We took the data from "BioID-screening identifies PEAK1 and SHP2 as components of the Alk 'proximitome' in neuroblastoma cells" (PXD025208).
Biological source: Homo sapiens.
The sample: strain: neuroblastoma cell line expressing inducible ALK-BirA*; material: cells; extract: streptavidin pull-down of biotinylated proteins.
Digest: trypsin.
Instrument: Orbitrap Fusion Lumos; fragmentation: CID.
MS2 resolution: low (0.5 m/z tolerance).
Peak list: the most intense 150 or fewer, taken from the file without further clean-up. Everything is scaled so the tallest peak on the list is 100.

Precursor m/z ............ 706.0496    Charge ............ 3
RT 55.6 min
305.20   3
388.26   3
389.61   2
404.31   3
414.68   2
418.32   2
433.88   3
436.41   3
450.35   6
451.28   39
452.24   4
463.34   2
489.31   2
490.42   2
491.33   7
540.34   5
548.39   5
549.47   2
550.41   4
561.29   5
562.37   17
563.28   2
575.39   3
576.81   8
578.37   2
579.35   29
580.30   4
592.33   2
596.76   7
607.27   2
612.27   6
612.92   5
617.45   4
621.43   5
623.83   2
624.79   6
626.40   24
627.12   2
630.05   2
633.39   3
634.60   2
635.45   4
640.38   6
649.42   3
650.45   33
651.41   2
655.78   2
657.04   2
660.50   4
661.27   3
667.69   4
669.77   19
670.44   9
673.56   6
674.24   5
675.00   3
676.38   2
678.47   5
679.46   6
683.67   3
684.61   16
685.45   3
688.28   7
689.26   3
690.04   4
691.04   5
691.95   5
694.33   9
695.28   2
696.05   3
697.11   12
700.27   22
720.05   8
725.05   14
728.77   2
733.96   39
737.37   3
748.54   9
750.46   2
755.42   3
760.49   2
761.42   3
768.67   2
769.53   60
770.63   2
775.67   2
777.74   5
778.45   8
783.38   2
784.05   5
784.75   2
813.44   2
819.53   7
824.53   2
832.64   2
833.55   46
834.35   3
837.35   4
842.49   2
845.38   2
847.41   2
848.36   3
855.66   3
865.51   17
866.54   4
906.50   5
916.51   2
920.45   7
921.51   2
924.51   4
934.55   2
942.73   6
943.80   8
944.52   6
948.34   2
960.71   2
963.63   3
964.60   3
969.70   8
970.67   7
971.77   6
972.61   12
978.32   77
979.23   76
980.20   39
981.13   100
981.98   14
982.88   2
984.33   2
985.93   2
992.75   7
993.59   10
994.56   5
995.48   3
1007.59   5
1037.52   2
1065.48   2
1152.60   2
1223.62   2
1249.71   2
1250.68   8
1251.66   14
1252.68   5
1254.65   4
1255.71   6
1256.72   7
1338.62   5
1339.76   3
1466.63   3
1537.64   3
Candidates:
1. [+304.2071]-MRPGVAC[+45.9877]SVSQAQK[+304.2071], probability 99%
Elemental formula: C76[13C]14H156N22[15N]4O25S3
Calculated monoisotopic mass: 2115.1248 Da
Bond coverage: 9 of 13
Source protein: Large ribosomal subunit protein uL6 (RPL9, P32969)
Protein's organism: Homo sapiens
Observed mass: 2115.127 Da
Peak assignments: 451.28 y1, 579.35 y2, 650.45 y3, 778.45 y4, 865.51 y5, 964.60 y6, 592.33 b2, 916.51 b6, 1065.48 b7, 1152.60 b8, 576.81 b8(2+), 1251.66 b9, 626.40 b9(2+), 1338.62 b10, 669.77 b10(2+), 1466.63 b11, 733.96 b11(2+), 769.53 b12(2+), 833.55 b13(2+), 562.37 y2-NH3, 633.39 y3-NH3, 725.05 b11-H2O(2+), 700.27 prec-H2O(3+), 452.24 y1 13C, 563.28 y2-NH3 13C, 580.30 y2 13C, 651.41 y3 13C, 866.54 y5 13C, 1252.68 b9 13C, 1339.76 b10 13C